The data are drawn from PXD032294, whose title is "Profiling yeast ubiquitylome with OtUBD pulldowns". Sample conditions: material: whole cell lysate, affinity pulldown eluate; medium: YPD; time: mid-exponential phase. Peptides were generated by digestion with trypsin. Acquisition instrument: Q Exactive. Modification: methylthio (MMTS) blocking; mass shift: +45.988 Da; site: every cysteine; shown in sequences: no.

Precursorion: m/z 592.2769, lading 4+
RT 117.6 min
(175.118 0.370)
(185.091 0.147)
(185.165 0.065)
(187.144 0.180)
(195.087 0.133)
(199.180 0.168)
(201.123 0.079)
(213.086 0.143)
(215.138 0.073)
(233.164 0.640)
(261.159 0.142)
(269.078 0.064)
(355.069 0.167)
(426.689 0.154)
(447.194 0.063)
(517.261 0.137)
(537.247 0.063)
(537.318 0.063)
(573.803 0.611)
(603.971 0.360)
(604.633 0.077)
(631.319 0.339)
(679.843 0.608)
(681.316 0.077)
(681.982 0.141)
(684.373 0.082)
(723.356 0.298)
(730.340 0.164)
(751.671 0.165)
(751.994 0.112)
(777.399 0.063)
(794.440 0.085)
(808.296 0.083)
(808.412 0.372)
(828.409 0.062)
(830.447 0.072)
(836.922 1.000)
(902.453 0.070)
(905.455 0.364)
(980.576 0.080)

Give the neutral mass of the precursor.
A neutral mass of 2365.078 Da follows from (m/z − 1.00728) × 4.

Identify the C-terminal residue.
Arginine (R).

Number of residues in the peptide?
The peptide has 20 residues.

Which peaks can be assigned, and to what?
| m/z | ion |
|---|---|
| 175.118 | y1 +R |
| 517.261 | y8^2+ |
| 573.803 | y9^2+ +L |
| 631.319 | y10^2+ +D |
| 679.843 | y11^2+ +P |
| 723.356 | y12^2+ +S |
| 808.412 | y14^2+ +GL |
| 836.922 | y15^2+ +G |
| 905.455 | y16^2+ +H |
| 603.971 | y16^3+ |
| 751.671 | y19^3+ +FCM[Oxidation] |
| 261.159 | b2 +IF |
| 808.296 | b7 |
| 684.373 | y5-17 |
| 902.453 | y7-17 |
| 828.409 | y15-17^2+ |
| 233.164 | a2 |
| 185.091 | internal SP |
| 195.087 | internal HG |
| 201.123 | internal LS |
| 213.086 | internal PD |

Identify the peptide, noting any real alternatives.
1. IFCM[Oxidation]HGGLSPDLNSMEQIRR (prob. 99%)

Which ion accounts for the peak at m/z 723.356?
That's y12^2+ at m/z 723.356, in other words the last 12 residues (SPDLNSMEQIRR), charge 2+.